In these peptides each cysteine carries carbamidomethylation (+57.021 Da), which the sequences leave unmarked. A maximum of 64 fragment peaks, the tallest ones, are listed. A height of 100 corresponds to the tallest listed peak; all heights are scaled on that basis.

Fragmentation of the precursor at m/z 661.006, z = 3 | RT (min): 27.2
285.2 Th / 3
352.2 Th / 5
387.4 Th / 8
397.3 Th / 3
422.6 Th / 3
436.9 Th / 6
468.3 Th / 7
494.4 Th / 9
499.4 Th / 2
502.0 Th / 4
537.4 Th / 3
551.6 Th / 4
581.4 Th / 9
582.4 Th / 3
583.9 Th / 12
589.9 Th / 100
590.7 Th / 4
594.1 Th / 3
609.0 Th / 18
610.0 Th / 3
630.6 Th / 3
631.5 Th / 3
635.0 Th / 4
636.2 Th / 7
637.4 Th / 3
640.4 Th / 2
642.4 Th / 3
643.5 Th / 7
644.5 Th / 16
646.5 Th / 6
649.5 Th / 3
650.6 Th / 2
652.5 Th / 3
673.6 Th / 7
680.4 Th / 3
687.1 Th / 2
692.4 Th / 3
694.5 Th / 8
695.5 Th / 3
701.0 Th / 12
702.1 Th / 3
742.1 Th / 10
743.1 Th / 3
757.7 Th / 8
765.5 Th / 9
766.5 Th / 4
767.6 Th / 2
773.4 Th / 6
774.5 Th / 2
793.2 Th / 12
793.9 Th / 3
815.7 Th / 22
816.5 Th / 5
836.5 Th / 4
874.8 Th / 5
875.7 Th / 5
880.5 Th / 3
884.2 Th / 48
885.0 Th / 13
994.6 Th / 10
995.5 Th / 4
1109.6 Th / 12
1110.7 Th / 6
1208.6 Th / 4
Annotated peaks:
b3	352.2
y3	397.3
y4	468.3
b8++	494.4
b4	499.4
y5	581.4
y5 13C	582.4
y15+++	589.9
b10++	609.0
b11++	644.5
y12++	673.6
y6	694.5
y6 13C	695.5
b12++	701.0
y13++	742.1
y7	765.5
y7 13C	766.5
b6	773.4
b6 13C	774.5
b14++	793.2
y14++	815.7
y8	880.5
y15++	884.2
y9	994.6
y9 13C	995.5
y10	1109.6
y10 13C	1110.7
y11	1208.6
Leading candidate: TIHFHHVDNDALLAYSK
Reliability: 0.99
Other candidates: none
Modifications: none
Formula: C90H133N25O26
Monoisotopic mass: 1979.9854 Da
Share of listed intensity explained: 69%
From protein: Alpha-1,4-glucan:maltose-1-phosphate maltosyltransferase (glgE, P9WQ17)
Taxon: Mycobacterium tuberculosis
Measured neutral mass: 1979.996 Da
Residues the ladder does not order: T1-I2, Y15-K17

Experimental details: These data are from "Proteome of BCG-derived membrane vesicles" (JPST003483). Derived from Mycobacterium tuberculosis variant bovis BCG. The sample: strain: BCG; material: membrane vesicles; extract: SDS-PAGE in-gel tryptic digest. Peptides were produced with trypsin as the protease. Measurements were performed with LTQ Orbitrap Velos Pro as the instrument. MS2 resolution: low (0.5 m/z tolerance).